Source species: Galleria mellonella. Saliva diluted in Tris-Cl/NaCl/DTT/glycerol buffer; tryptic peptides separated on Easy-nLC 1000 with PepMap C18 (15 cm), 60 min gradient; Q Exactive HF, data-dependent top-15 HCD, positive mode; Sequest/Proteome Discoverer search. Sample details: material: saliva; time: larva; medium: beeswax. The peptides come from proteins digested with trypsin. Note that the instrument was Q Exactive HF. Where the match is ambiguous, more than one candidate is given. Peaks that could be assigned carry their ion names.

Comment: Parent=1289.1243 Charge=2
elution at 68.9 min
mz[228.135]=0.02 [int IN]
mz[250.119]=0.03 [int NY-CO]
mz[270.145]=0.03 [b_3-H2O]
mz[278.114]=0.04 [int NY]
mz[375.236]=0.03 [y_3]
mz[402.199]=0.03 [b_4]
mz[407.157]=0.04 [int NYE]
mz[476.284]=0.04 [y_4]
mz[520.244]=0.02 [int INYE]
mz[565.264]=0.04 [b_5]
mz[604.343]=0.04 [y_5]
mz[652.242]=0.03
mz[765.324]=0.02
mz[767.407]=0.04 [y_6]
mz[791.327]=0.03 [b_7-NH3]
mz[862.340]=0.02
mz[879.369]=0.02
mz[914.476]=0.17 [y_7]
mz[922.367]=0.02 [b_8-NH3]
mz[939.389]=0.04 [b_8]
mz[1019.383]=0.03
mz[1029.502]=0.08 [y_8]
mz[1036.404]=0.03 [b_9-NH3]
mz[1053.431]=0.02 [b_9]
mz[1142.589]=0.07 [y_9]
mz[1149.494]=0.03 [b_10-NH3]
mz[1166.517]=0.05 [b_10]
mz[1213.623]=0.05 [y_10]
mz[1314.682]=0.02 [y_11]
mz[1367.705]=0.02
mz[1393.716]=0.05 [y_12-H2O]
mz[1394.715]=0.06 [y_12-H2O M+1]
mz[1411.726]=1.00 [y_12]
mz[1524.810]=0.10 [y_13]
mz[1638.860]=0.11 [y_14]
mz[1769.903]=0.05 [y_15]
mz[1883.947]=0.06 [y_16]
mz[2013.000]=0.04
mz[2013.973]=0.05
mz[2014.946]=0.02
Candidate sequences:
- SSINYENMNIPTALDFYQTSLR, 99%
PTMs: none
Chemical formula: C113H173N29O38S
Bonds covered: 16 of 21
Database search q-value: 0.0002
Residues whose order the peaks leave open: S1-N4, S20-R22